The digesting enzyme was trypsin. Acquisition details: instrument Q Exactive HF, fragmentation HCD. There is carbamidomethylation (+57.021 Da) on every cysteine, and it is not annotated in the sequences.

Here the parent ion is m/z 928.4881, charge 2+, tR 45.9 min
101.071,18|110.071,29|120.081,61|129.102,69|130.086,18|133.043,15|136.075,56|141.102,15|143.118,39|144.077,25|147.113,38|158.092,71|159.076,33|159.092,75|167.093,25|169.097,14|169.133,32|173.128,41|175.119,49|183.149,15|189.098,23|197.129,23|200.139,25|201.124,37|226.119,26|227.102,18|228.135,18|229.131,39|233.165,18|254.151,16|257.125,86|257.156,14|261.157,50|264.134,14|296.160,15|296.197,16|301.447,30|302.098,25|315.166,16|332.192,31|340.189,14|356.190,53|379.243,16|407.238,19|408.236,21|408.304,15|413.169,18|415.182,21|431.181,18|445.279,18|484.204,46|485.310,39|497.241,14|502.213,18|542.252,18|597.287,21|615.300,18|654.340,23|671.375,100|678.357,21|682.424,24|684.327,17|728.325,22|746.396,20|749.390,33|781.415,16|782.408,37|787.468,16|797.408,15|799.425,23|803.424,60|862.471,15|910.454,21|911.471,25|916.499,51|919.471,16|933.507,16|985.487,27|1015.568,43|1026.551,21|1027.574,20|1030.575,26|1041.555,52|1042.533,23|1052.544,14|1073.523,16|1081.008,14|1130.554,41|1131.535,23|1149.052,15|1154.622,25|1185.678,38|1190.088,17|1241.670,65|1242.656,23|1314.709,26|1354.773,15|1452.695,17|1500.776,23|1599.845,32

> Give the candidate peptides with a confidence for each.
SLDDALSLLEQPELANK
Confidence in the match: 99%
Other possibilities: none

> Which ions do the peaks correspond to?
147.113 is y1+; 261.157 is y2+; 332.192 is y3+; 445.279 is y4+; 671.375 is y6+; 799.425 is y7+; 1041.555 is y9+; 1154.622 is y10+; 1241.670 is y11+; 1354.773 is y12+; 201.124 is b2+; 431.181 is b4+; 502.213 is b5+; 615.300 is b6+; 129.102 is y1-H2O+; 130.086 is y1-NH3+; 315.166 is y3-NH3+; 654.340 is y6-NH3+; 781.415 is y7-H2O+; 782.408 is y7-NH3+; 910.454 is y8-H2O+; 413.169 is b4-H2O+; 484.204 is b5-H2O+; 597.287 is b6-H2O+; 684.327 is b7-H2O+; 797.408 is b8-H2O+; 173.128 is a2+; 919.471 is parent-H2O++; 302.098 is int. DDA; 340.189 is int. PEL; 415.182 is int. LDDA; 101.071 is Imm-Q